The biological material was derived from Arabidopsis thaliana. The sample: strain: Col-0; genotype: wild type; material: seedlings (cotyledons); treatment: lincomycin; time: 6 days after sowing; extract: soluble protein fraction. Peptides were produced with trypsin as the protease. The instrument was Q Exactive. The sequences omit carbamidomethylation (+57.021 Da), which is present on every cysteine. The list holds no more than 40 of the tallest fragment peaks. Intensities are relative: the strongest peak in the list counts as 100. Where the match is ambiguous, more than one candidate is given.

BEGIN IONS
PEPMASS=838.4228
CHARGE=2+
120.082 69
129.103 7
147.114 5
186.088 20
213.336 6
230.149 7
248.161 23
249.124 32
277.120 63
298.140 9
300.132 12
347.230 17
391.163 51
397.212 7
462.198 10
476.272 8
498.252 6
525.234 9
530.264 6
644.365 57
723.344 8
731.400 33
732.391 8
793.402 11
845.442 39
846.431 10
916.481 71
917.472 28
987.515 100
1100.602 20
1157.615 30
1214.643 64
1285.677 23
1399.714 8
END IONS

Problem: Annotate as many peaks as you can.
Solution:
- y1+, 147.114
- y2+, 248.161
- y3+, 347.230
- y4+, 476.272
- y6+, 644.365
- y7+, 731.400
- y8+, 845.442
- y9+, 916.481
- y10+, 987.515
- y11+, 1100.602
- y12+, 1157.615
- y13+, 1214.643
- y14+, 1285.677
- y15+, 1399.714
- b2+, 277.120
- b3+, 391.163
- b4+, 462.198
- y1-H2O+, 129.103
- y2-H2O+, 230.149
- a2+, 249.124
- int NA, 186.088
- int PAE, 298.140
- int NAGG, 300.132
- int PAEV, 397.212
- imm. F, 120.082

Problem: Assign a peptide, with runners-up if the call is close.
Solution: {"FENAGGLAANSPAEVTK": 0.99}

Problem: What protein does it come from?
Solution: T10O22.24 (Q9LM23), residues 393 to 409; the same sequence is also encoded elsewhere (other genes: 5).